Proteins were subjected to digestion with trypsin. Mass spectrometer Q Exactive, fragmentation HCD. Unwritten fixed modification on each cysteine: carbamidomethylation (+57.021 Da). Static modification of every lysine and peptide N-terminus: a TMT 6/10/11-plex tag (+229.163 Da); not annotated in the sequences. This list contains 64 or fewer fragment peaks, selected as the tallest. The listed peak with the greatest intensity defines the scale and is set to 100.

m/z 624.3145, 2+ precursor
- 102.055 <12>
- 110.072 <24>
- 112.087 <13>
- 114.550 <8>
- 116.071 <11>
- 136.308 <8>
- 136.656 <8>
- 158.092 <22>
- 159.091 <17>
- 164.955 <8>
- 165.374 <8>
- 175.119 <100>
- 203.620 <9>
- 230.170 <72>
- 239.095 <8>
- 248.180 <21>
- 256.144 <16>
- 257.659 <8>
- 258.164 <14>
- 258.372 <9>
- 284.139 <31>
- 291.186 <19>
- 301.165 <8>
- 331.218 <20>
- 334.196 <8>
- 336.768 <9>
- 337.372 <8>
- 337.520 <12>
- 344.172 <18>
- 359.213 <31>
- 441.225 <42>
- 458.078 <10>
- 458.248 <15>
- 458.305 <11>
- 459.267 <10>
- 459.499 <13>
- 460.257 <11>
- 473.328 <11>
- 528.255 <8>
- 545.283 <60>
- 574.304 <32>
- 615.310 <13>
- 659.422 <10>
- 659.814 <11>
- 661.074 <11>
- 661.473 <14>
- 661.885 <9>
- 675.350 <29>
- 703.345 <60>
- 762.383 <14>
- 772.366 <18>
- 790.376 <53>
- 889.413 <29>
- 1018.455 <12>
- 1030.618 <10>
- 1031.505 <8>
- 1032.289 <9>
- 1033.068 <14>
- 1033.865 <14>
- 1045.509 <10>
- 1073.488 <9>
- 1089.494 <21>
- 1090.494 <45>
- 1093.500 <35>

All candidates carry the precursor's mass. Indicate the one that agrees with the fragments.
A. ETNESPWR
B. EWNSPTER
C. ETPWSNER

Answer: A
The counts of b and y ions that match are 9 for A, 5 for B and 4 for C.

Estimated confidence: high, 99%
Assignments:
  175.119 y1
  230.170 cleaved tag
  703.345 b4
  545.283 y4
  790.376 b5
  441.225 y3-NH3
  574.304 b3
  284.139 int(PW)
  359.213 b1
  675.350 a4
  889.413 y7
  158.092 y1-NH3
  331.218 a1
  344.172 y2-NH3
  772.366 b5-H2O
  159.091 W immonium
  256.144 int(PW-CO)
  458.248 y3
  762.383 a5
  112.087 R-NH3 immonium
  615.310 precursor-H2O^2
  102.055 E immonium
  460.257 b2
  528.255 y4-NH3